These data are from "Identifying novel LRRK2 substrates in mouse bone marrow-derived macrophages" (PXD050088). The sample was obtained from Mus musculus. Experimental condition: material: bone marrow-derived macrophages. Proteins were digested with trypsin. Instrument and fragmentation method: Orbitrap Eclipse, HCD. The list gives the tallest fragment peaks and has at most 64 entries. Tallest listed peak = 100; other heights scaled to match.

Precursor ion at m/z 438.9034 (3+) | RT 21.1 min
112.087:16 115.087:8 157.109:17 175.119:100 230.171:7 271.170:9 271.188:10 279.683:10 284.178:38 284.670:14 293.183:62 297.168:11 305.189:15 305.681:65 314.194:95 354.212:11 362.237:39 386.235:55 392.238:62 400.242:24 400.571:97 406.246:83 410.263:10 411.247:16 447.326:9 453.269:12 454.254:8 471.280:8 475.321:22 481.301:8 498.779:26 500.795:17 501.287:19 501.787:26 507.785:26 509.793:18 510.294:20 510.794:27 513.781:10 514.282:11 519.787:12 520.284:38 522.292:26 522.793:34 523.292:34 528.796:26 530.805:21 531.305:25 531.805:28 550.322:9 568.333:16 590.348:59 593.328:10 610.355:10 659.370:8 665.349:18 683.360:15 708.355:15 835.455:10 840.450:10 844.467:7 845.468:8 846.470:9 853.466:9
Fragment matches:
175.119 y(1) +R
279.683 y(4)^2 +ARR
362.237 b(1) +[TMTpro]-G
475.321 b(2) +L
590.348 b(3) +D
157.109 y(1)-H2O
314.194 y(2)-NH3
271.170 y(4)-NH3^2
659.370 b(4)-H3PO4
447.326 a(2)
406.246 precursor-H3PO4^3
112.087 R-NH3 immonium
Suggested sequence: [TMTpro]-GLDS[Phospho]ARRR - very strong
Chemical formula: C44[13C]7H93N18[15N]2O18P
Precursor mass error: -0.5 ppm
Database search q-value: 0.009
Taxon: Mus musculus
Observed mass: 1313.688 Da